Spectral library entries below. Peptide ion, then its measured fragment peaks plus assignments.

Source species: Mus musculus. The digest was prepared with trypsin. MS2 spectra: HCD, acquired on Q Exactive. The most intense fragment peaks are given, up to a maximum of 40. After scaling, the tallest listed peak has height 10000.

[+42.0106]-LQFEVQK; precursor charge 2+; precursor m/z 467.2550
peak 70.065 / 1193
peak 72.045 / 383
peak 72.081 / 1754 = immonium V
peak 84.045 / 1183 = immonium E-H2O
peak 84.081 / 1260 = immonium K-NH3
peak 86.097 / 3093 = immonium L/I
peak 101.071 / 1320 = immonium Q
peak 102.055 / 484 = immonium E
peak 110.096 / 382
peak 120.080 / 732 = immonium F
peak 128.107 / 10000 = a1
peak 129.102 / 1615 = y1-H2O
peak 130.086 / 872 = y1-NH3
peak 136.075 / 403
peak 143.081 / 337
peak 147.112 / 1306 = y1
peak 155.117 / 1898
peak 173.128 / 2089
peak 175.118 / 440
peak 225.122 / 488
peak 228.133 / 684 = int. VQ
peak 231.112 / 365
peak 238.154 / 325
peak 240.133 / 566
peak 249.123 / 391 = int. FE-CO
peak 256.164 / 332 = a2
peak 257.160 / 1070 = y2-H2O
peak 258.144 / 1696 = y2-NH3
peak 266.149 / 529 = b2-H2O
peak 275.170 / 1135 = y2
peak 277.117 / 1379 = int. FE
peak 284.159 / 1301 = b2
peak 374.238 / 1250 = y3
peak 376.184 / 411 = int. FEV
peak 388.149 / 558
peak 405.176 / 397 = int. QFE
peak 503.281 / 646 = y4
peak 650.349 / 1868 = y5
peak 761.380 / 763 = y6-NH3
peak 778.405 / 319 = y6
ID confidence: probable